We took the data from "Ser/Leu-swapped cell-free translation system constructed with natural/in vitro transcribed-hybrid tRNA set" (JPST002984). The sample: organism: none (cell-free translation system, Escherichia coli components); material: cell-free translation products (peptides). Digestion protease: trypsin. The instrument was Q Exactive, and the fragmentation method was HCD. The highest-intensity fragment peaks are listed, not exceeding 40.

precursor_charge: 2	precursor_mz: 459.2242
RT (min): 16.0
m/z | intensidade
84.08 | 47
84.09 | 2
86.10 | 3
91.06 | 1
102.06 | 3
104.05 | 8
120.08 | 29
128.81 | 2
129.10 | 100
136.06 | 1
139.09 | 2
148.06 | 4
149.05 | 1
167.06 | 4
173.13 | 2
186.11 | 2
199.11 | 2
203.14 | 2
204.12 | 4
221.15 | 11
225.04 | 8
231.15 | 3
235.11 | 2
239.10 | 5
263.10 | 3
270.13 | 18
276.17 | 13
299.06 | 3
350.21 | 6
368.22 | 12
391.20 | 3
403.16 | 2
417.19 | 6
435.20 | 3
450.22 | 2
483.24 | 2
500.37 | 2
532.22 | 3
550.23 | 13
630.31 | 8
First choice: no peptide assigned
Measured neutral mass: 916.434 Da